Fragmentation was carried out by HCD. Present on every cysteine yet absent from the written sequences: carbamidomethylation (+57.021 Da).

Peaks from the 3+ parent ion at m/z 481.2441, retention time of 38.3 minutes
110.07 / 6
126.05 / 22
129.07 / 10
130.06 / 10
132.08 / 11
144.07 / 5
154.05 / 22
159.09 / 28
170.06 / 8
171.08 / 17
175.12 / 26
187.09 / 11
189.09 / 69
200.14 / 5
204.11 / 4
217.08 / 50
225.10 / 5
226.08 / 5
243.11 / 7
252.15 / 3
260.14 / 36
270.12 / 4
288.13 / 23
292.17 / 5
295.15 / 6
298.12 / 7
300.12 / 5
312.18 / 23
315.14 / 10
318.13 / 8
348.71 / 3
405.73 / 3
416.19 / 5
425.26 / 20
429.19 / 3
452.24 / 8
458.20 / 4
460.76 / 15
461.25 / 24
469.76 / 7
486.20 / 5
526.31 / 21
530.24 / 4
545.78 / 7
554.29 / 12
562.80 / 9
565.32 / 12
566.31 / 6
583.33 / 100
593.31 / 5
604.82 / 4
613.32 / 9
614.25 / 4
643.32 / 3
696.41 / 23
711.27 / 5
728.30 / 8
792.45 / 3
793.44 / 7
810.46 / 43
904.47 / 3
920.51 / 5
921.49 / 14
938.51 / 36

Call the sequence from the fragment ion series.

The neutral mass is 1440.710 Da for the 3+ precursor at m/z 481.2441.

y-ion ladder, read starting at the C-terminus, from H2O plus a proton (19.018):
y1 175.12: +156.10 = R
y2 312.18: +137.06 = H
y3 425.26: +113.08 = L/I
y4 526.31: +101.05 = T
y5 583.33: +57.02 = G
y6 696.41: +113.08 = L/I
y7 810.46: +114.05 = N
y8 938.51: +128.05 = Q
Final y -> MH+: 503.21 = an unread stretch

b-ion ladder, read starting at the N-terminus, from a single proton (1.007):
b2 217.08: +216.07 = a gap that may be D + T, or E + S (this step gives no order)
b3 318.13: +101.05 = T

b 318.13 plus y 938.51 differs from the neutral mass plus two protons by 186.09 = W

Putting the steps together: [216.07 Da]TWQNLGTLHR. This is not a full sequence. L stands for leucine or isoleucine, which have the same mass.

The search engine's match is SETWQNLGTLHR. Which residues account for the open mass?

216.07: SE, 216.075 by calculation
Its calculated mass is 1440.711 Da, and the precursor gives 1440.710.

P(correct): 99%
Fragment annotation:
175.12  y1
312.18  y2
425.26  y3
526.31  y4
583.33  y5
292.17  y5 2+
696.41  y6
348.71  y6 2+
810.46  y7
405.73  y7 2+
938.51  y8
469.76  y8 2+
562.80  y9 2+
613.32  y10 2+
217.08  b2
318.13  b3
295.15  y2-NH3
565.32  y5-H2O
792.45  y7-H2O
793.44  y7-NH3
920.51  y8-H2O
921.49  y8-NH3
460.76  y8-H2O 2+
461.25  y8-NH3 2+
554.29  y9-NH3 2+
604.82  y10-NH3 2+
300.12  b3-H2O
486.20  b4-H2O
728.30  b6-H2O
189.09  a2
243.11  internal-QN
260.14  internal-TW-CO
270.12  internal-TW-H2O
288.13  internal-TW
315.14  internal-WQ
416.19  internal-TWQ
429.19  internal-WQN
530.24  internal-TWQN
110.07  H immonium
159.09  W immonium